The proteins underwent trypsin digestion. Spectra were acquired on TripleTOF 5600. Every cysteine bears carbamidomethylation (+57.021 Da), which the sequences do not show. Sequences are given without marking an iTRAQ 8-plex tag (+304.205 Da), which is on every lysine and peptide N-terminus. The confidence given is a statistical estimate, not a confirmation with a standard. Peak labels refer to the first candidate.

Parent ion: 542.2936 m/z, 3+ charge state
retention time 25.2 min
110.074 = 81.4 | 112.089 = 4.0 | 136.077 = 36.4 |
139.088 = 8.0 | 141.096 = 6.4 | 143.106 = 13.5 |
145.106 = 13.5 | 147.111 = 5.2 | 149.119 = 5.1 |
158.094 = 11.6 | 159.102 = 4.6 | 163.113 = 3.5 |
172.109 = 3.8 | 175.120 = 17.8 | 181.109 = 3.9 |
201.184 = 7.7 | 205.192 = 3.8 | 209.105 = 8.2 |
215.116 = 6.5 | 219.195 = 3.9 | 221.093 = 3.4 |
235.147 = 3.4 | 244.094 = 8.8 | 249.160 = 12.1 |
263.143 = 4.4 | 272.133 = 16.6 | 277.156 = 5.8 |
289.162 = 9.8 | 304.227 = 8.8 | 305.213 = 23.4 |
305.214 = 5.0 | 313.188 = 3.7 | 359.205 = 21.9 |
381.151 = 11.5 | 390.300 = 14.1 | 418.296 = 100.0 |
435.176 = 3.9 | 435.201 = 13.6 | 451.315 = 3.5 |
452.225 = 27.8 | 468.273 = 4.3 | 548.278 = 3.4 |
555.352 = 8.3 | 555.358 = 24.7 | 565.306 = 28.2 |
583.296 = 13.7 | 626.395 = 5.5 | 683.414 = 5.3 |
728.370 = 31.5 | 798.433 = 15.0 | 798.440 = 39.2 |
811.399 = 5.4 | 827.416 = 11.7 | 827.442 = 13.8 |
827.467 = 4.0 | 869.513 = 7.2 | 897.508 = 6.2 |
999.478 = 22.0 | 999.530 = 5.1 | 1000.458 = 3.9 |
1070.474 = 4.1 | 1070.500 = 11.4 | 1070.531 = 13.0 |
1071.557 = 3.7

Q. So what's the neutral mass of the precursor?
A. 1623.859 Da [(m/z − 1.00728) × 3].

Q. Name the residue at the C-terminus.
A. Arginine [R].

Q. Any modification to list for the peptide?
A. No.

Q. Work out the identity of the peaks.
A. y1 at 175.120, y3 at 289.162, y4 at 452.225, y5 at 565.306, y6 at 728.370, y7 at 827.442, y9 at 999.478, y10 at 1070.531, b1 at 418.296, b2 at 555.358, b3 at 626.395, b4 at 683.414, b5 at 798.440, b6 at 897.508, y1-NH3 at 158.094, y2-NH3 at 215.116, y3-NH3 at 272.133, y4-NH3 at 435.201, y5-NH3 at 548.278, a1 at 390.300, a6 at 869.513, internal HA-CO at 181.109, internal HA at 209.105, internal YG at 221.093, internal AGD at 244.094, internal YL-CO at 249.160, internal YL at 277.156, internal HAGD at 381.151, imm H at 110.074, imm Y at 136.077, intact tag at 305.213

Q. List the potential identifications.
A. IHAGDVYLYGGR (confidence 99%)

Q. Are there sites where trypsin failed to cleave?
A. No site was missed.

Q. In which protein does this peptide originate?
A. Peptidase S1 domain-containing protein (A0ABI7WDS7), residues 91 to 102 (other genes whose proteins hold it: 1).

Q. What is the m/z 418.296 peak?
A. Ion: b1. m/z: 418.296. Corresponds to the first residue (I), charge 1+.

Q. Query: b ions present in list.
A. b1, b2, b3, b4, b5 and b6.